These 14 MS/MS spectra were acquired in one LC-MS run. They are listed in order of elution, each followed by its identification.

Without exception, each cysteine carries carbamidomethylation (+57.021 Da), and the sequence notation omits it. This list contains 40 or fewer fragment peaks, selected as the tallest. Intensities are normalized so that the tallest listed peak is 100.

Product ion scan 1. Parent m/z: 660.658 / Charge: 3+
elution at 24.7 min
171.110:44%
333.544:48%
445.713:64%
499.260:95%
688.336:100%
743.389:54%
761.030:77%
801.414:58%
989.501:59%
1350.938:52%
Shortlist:
  RSPSAPFM[Oxidation]TSTLQQEAGR [90%]
Modifications: oxidation on M8
Intensity explained: 66%
Bonds covered: 6 of 17
Taxon: Ferrimicrobium acidiphilum
Ion assignments: 688.336 = y6, 499.260 = b5, 445.713 = b8++, 989.501 = y9, 801.414 = y7, 743.389 = b7

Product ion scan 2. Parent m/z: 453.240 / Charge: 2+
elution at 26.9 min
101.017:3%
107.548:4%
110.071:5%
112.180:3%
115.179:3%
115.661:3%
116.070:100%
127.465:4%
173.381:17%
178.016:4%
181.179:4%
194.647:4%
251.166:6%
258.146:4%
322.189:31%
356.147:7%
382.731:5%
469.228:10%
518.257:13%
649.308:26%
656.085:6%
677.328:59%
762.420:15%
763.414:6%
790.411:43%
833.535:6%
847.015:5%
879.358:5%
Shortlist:
  IAHPEELP [85%]
Modifications: none
Intensity explained: 64%
Bonds covered: 3 of 7
Taxon: Ferrimicrobium acidiphilum
Ion assignments: 116.070 = y1, 677.328 = b6, 790.411 = b7, 322.189 = b3, 469.228 = y4-H2O, 356.147 = int PEE, 110.071 = Imm-H

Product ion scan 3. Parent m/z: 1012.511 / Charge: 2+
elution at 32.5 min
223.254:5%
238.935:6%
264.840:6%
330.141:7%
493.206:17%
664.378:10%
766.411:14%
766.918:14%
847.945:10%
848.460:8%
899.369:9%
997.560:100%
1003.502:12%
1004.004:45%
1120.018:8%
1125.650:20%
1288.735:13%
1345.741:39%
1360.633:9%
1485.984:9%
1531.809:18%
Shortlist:
  NSQYWGYKPHVSGVVFR [90%]
Modifications: none
Intensity explained: 86%
Bonds covered: 6 of 16
Taxon: Ferrimicrobium acidiphilum
Ion assignments: 997.560 = y9, 1004.004 = parent-NH3++, 1345.741 = y12, 1125.650 = y10, 1531.809 = y13, 493.206 = b4, 766.918 = y13++ iso1, 766.411 = y13++, 1003.502 = parent-H2O++, 664.378 = y6, 847.945 = y14++, 1360.633 = b11, 899.369 = b7, 330.141 = b3

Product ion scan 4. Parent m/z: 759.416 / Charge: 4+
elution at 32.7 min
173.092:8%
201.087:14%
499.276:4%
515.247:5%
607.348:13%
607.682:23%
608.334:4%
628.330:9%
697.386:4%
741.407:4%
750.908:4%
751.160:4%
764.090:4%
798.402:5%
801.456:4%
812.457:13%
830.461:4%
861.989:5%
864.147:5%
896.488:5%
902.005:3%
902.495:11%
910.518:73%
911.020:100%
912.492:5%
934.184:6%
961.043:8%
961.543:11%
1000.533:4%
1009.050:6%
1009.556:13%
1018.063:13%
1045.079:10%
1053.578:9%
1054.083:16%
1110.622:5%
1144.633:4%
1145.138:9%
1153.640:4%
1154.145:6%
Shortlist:
  AELNTSLSLANTPVYSNNNKTVTITLKK [90%]
Modifications: none
Intensity explained: 79%
Bonds covered: 8 of 27
Taxon: Ferrimicrobium acidiphilum
Ion assignments: 911.020 = y16++ iso1, 910.518 = y16++, 607.682 = y16+++ iso1, 1054.083 = y19++ iso1, 201.087 = b2, 1018.063 = y18++, 1009.556 = y18-NH3++, 607.348 = y16+++, 812.457 = y14++, 961.543 = y17++ iso1, 1053.578 = y19++, 1145.138 = y21-H2O++ iso1, 173.092 = a2, 961.043 = y17++, 1154.145 = y21++ iso1, 1009.050 = y18-H2O++, 861.989 = y15++, 798.402 = b8-H2O, 1153.640 = y21++, 1000.533 = b10, 1144.633 = y21-H2O++, 902.005 = y16-NH3++

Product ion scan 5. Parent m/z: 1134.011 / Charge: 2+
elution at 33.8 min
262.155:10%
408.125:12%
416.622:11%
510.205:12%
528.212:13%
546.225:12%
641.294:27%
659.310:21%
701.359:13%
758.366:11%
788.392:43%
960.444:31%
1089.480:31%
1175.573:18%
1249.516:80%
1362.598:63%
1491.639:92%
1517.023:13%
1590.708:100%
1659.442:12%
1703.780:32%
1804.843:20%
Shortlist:
  EMTTTIVELCEGDSGGPEVSR [99%]
Modifications: only the fixed ones
Intensity explained: 81%
Bonds covered: 11 of 20
Taxon: Ferrimicrobium acidiphilum
Ion assignments: 1590.708 = y15, 1491.639 = y14, 1249.516 = y12, 1362.598 = y13, 788.392 = y8, 1703.780 = y16, 960.444 = y10, 1089.480 = y11, 659.310 = b6-H2O, 1804.843 = y17, 701.359 = y7, 546.225 = b5-H2O, 262.155 = y2

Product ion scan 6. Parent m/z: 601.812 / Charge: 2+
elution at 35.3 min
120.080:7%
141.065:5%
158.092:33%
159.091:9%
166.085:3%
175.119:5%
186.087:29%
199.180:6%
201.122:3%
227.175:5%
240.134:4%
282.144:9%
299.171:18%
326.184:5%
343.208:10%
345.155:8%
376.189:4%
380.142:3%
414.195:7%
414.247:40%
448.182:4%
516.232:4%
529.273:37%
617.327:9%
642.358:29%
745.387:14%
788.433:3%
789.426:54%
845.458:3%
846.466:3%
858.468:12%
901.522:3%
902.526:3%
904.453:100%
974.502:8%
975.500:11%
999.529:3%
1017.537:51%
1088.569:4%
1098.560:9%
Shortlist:
  NALDFLDAPAR [99%]
Modifications: none
Intensity explained: 77%
Bonds covered: 9 of 10
Taxon: Ferrimicrobium acidiphilum
Ion assignments: 904.453 = y8, 789.426 = y7, 1017.537 = y9, 414.247 = y4, 529.273 = y5, 158.092 = a2, 186.087 = b2, 642.358 = y6, 299.171 = b3, 343.208 = y3, 282.144 = b3-NH3, 120.080 = Imm-F, 414.195 = b4, 175.119 = y1, 326.184 = y3-NH3, 1088.569 = y10, 240.134 = int APA, 376.189 = int LDF, 999.529 = y9-H2O
Probable co-eluting peptide: SAWLQALEER [z=2] - 345.155 = b3, 617.327 = y5, 745.387 = y6, 858.468 = y7

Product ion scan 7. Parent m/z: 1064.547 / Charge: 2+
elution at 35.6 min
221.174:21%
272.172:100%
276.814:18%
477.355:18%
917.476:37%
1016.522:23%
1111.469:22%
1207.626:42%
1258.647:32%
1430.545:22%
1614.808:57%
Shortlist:
  LAETVGADINQVSTALGTDPR [90%]
Modifications: none
Intensity explained: 64%
Bonds covered: 5 of 20
Taxon: Ferrimicrobium acidiphilum
Ion assignments: 272.172 = y2, 1614.808 = y16, 917.476 = y9, 1258.647 = y12, 1016.522 = y10

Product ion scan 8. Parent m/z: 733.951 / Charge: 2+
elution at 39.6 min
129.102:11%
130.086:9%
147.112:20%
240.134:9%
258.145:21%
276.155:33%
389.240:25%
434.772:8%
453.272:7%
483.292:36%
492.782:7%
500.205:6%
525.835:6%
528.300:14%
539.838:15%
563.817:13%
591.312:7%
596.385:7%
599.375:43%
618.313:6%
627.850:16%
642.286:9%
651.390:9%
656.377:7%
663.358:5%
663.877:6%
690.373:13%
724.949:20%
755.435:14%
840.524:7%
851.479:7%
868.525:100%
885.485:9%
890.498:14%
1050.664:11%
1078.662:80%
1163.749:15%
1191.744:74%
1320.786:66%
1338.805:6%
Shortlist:
  ISAIRDVLPLLEK [99%]
Modifications: none
Intensity explained: 78%
Bonds covered: 7 of 12
Taxon: Ferrimicrobium acidiphilum
Ion assignments: 868.525 = b8, 1078.662 = b10, 1191.744 = b11, 1320.786 = b12, 599.375 = y5, 483.292 = b9++, 276.155 = y2, 389.240 = y3, 258.145 = y2-H2O, 147.112 = y1, 724.949 = parent-H2O++, 539.838 = b10++, 1163.749 = a11, 755.435 = b7, 129.102 = y1-H2O, 1050.664 = a10, 130.086 = y1-NH3, 656.377 = b6, 453.272 = int PLLE, 840.524 = a8

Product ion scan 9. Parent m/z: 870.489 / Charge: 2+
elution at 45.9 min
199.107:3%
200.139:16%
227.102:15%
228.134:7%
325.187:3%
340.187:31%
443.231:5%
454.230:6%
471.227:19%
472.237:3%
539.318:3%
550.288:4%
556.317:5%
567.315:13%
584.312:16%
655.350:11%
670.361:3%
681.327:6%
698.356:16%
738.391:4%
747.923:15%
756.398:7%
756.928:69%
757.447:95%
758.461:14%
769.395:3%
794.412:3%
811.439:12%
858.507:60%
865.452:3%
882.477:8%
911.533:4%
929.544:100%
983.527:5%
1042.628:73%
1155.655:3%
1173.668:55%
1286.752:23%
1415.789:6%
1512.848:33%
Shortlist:
  NLPELMIATPASLLTR [99%]
Modifications: none
Intensity explained: 83%
Bonds covered: 8 of 15
Taxon: Ferrimicrobium acidiphilum
Ion assignments: 929.544 = y9, 1042.628 = y10, 756.928 = y14++, 858.507 = y8, 1173.668 = y11, 1512.848 = y14, 340.187 = int LPE, 1286.752 = y12, 471.227 = int PELM, 584.312 = int PELMI, 698.356 = b6, 200.139 = a2, 227.102 = int PE, 747.923 = y14-H2O++, 567.315 = b5, 811.439 = b7, 655.350 = int PELMIA, 882.477 = b8, 228.134 = b2, 454.230 = b4, 681.327 = b6-NH3, 1415.789 = y13, 983.527 = b9, 911.533 = y9-H2O, 550.288 = b5-NH3, 539.318 = a5, 794.412 = b7-NH3, 325.187 = b3, 1155.655 = y11-H2O, 670.361 = a6, 865.452 = b8-NH3, 199.107 = int TP

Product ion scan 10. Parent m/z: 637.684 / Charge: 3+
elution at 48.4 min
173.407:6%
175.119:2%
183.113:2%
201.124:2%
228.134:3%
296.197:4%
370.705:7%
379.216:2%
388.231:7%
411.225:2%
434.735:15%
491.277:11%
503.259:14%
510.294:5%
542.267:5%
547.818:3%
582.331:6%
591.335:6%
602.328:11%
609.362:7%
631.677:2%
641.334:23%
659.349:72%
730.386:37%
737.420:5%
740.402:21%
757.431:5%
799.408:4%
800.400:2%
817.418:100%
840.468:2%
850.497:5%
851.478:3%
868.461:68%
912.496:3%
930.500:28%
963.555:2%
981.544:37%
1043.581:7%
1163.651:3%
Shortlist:
  MPALEVVQILSAGVDNVR [98%]
Modifications: none
Intensity explained: 85%
Bonds covered: 12 of 17
Taxon: Ferrimicrobium acidiphilum
Ion assignments: 817.418 = y8, 659.349 = y6, 868.461 = b8, 730.386 = y7, 981.544 = b9, 930.500 = y9, 641.334 = b6, 740.402 = b7, 503.259 = y4, 602.328 = y5, 1043.581 = y10, 388.231 = y3, 609.362 = int PALEVV, 510.294 = int PALEV, 542.267 = b5, 799.408 = y8-H2O, 228.134 = int VQ, 912.496 = y9-H2O, 1163.651 = b11-H2O, 411.225 = int PALE, 840.468 = a8, 201.124 = int LS, 631.677 = parent-H2O+++, 183.113 = int LS-H2O, 175.119 = y1

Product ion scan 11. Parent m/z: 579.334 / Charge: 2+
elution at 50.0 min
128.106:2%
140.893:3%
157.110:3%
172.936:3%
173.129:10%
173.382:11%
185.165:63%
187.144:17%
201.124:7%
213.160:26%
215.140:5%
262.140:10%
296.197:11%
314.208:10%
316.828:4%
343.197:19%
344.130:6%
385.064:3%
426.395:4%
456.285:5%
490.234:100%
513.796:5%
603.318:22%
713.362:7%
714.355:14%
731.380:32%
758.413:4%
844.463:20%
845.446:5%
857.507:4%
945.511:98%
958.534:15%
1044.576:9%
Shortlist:
  IVTIQIPMDK [99%]
Modifications: none
Intensity explained: 88%
Bonds covered: 7 of 9
Taxon: Ferrimicrobium acidiphilum
Ion assignments: 490.234 = y4, 945.511 = y8, 185.165 = a2, 731.380 = y6, 213.160 = b2, 603.318 = y5, 844.463 = y7, 343.197 = int TIQ, 187.144 = int TI-CO, 714.355 = y6-NH3, 296.197 = b3-H2O, 173.129 = int VT-CO, 314.208 = b3, 262.140 = y2, 1044.576 = y9, 201.124 = int VT, 713.362 = y6-H2O, 344.130 = int PMD, 215.140 = int TI, 456.285 = int TIQI

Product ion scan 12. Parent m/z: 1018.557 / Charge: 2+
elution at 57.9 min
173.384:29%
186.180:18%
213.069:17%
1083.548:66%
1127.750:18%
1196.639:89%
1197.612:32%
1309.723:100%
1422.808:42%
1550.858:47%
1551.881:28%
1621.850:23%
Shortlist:
  LATEAGALLIFDEVITGFR [90%]
Modifications: none
Intensity explained: 67%
Bonds covered: 5 of 18
Taxon: Ferrimicrobium acidiphilum
Ion assignments: 1309.723 = y11, 1196.639 = y10, 1083.548 = y9, 1550.858 = y14, 1422.808 = y12

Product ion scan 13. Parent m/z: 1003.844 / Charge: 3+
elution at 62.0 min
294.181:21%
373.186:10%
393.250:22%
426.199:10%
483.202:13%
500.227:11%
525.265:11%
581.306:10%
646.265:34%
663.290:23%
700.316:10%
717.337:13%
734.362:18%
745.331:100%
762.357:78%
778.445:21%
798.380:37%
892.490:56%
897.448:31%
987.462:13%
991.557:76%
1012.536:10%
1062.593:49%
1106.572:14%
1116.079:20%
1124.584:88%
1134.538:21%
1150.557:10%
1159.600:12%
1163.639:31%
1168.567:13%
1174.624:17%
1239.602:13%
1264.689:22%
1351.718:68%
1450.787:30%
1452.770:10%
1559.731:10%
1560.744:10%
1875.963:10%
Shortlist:
  ANWGAYVPGAFPDNVVSTTAVNANTVVFK [99%]
Modifications: none
Intensity explained: 80%
Bonds covered: 15 of 28
Taxon: Ferrimicrobium acidiphilum
Ion assignments: 745.331 = b7-NH3, 1124.584 = y22++, 762.357 = b7, 991.557 = y9, 1351.718 = y13, 892.490 = y8, 1062.593 = y10, 646.265 = b6-NH3, 1163.639 = y11, 1450.787 = y14, 663.290 = b6, 393.250 = y3, 1264.689 = y12, 1134.538 = b11, 778.445 = y7, 294.181 = y2, 1116.079 = y22-NH3++, 734.362 = a7, 483.202 = b5-NH3, 987.462 = b10, 500.227 = b5, 525.265 = int PDNVV, 1560.744 = b15 iso1, 1559.731 = b15, 426.199 = int PDNV, 373.186 = int PGAF

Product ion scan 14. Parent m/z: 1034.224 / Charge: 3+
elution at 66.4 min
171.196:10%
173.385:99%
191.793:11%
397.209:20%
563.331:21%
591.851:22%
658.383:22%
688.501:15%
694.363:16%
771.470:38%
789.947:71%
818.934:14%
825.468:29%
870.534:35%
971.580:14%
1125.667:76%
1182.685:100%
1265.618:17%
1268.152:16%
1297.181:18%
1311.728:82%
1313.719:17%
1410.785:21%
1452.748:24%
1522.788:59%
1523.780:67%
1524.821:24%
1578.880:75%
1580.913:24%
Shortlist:
  ILKEEGYIDGFSVAPAVEGPGTVLEIQLR [90%]
Modifications: none
Intensity explained: 73%
Bonds covered: 11 of 28
Taxon: Ferrimicrobium acidiphilum
Ion assignments: 1182.685 = y11, 1311.728 = y12, 1125.667 = y10, 1578.880 = y15, 789.947 = y15++, 1523.780 = b14 iso1, 1522.788 = b14, 771.470 = y6, 870.534 = y7, 825.468 = y16++, 658.383 = y5, 591.851 = y11++, 1410.785 = y13, 563.331 = y10++, 397.209 = int PAVE, 1265.618 = b11, 971.580 = y8

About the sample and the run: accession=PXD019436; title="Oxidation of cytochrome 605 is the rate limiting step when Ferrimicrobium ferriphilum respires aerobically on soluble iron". Species of origin: Ferrimicrobium acidiphilum DSM 19497. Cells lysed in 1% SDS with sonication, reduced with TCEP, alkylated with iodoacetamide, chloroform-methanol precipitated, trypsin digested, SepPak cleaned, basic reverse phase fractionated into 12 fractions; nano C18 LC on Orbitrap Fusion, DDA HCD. The sample: strain: DSM 19497; material: cells. Digestion protease: trypsin. MS2 spectra: HCD, acquired on Orbitrap Fusion.